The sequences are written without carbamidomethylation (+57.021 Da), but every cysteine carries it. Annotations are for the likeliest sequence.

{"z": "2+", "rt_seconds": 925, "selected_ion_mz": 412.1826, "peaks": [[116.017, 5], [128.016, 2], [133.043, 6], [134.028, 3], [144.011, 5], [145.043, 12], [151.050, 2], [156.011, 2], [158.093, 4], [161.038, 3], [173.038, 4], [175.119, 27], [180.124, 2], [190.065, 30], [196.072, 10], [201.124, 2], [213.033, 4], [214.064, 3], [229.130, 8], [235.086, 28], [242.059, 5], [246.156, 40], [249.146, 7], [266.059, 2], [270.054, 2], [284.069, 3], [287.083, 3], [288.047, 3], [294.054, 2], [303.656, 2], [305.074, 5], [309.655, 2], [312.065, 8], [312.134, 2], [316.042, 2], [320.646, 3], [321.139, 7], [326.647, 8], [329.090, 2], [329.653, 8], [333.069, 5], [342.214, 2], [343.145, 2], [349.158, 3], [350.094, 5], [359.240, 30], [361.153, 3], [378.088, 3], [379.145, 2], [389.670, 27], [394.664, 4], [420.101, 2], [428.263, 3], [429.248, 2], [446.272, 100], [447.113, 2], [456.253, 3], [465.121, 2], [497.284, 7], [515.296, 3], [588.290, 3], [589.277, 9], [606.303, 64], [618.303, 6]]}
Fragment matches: y1+ at 175.119; y4+ at 446.272; y5+ at 606.303; y5++ at 303.656; b3+ at 378.088; y1-NH3+ at 158.093; y4-H2O+ at 428.263; y4-NH3+ at 429.248; y5-H2O+ at 588.290; y5-NH3+ at 589.277; a1+ at 133.043; a2+ at 190.065; a3+ at 350.094; internal IS at 201.124
Peptide call: CGCAISR [0.60]
Observed mass: 822.351 Da

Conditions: Species sampled: Homo sapiens. Proteolysis: trypsin. Instrument = Q Exactive; fragmentation = HCD.